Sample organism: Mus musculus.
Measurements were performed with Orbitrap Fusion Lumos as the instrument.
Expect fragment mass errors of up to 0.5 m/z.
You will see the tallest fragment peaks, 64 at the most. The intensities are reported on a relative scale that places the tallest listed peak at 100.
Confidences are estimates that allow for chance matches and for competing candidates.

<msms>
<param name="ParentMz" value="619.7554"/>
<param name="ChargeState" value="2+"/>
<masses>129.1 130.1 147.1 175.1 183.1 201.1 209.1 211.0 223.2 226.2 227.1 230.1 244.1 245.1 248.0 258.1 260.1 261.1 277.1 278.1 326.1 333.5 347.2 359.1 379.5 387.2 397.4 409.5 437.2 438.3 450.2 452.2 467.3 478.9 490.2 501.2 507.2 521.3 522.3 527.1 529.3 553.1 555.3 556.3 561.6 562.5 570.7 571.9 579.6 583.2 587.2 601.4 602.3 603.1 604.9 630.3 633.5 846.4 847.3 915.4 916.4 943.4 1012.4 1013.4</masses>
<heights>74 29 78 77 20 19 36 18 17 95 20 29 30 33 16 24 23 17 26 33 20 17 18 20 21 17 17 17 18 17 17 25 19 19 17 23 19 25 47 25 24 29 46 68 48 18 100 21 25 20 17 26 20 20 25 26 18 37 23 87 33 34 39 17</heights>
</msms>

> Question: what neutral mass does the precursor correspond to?
(m/z − 1.00728) × 2 = 1237.496 Da.

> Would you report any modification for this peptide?
Yes. To report: phosphorylation on S3.

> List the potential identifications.
KPS[+79.9663]SEEGGPDR (probable) or KPSS[+79.9663]EEGGPDR (outside chance)

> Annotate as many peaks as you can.
  175.1 y1
  387.2 y3
  501.2 y5
  630.3 y6
  846.4 y8
  226.2 b2
  915.4 y9-H3PO4
  1012.4 y10-H3PO4
  209.1 b2-NH3
  452.2 a4
  507.2 y9++ or y10-H3PO4++
  570.7 precursor-H3PO4++
  847.3 y8 13C
  916.4 y9-H3PO4 13C

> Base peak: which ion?
m/z 570.7 = precursor-H3PO4++; the whole peptide after loss of phosphoric acid.

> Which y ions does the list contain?
y1, y3, y5, y6 and y8.